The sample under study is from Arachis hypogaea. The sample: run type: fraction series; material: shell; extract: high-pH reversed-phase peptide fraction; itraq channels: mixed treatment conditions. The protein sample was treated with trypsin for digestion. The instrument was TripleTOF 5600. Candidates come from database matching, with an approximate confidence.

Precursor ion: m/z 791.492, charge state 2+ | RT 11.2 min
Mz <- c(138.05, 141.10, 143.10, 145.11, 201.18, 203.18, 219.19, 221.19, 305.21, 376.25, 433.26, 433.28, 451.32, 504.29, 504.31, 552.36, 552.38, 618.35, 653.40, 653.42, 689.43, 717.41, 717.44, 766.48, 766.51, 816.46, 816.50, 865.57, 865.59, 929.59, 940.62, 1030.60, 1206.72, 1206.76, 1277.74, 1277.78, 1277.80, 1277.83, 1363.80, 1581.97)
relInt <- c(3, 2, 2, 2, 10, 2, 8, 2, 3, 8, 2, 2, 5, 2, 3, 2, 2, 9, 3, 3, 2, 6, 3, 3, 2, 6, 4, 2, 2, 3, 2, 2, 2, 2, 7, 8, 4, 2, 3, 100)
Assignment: (itraq8)-AGANVVLTTK(itraq8) [confident, 99%]
Molecular formula: C56[13C]14H124N18[15N]2O20 | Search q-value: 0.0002 | Protein match: T-complex protein 1 subunit alpha (DS421_19g665180, A0A6B9VD42) | Observed mass: 1580.969 Da | Stretches of unproven order: none
Annotated peaks: b1 (376.25); b2 (433.28); y1 (451.32); b3 (504.31); y2 (552.36); b4 (618.35); y3 (653.42); a5 (689.43); b5 (717.41); y4 (766.51); b6 (816.50); y5 (865.57); b7 (929.59); b8 (1030.60); y9 (1206.72)